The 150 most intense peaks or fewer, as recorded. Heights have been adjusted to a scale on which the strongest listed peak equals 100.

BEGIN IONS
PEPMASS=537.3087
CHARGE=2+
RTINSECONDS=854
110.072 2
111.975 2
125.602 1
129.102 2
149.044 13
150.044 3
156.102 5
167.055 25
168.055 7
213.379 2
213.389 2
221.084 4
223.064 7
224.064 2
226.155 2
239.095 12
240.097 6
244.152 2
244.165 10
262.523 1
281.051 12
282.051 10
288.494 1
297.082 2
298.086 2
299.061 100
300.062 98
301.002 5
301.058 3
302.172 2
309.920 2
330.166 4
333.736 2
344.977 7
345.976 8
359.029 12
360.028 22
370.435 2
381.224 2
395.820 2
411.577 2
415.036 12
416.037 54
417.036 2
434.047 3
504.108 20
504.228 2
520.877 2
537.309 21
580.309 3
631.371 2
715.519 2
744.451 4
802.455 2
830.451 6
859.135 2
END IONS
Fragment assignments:
mz,ion
244.165,y2
381.224,y3
631.371,y5
744.451,y6
330.166,b2
580.309,b4
830.451,b6
129.102,y1-H2O
226.155,y2-H2O
302.172,a2
802.455,a6
537.309,precursor++
110.072,imm H
Peptide call: K[+72.0211]EIHIHPK (toss-up)
Neutral mass: 1072.603 Da

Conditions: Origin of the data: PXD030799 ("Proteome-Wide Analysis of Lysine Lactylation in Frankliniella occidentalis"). Taxonomy: Frankliniella sp. BIOUG14947-G11. Sample details: material: whole insect; extract: anti-lactyllysine immunoaffinity enrichment. Cleavage enzyme: trypsin. Acquisition: HCD on Q Exactive HF.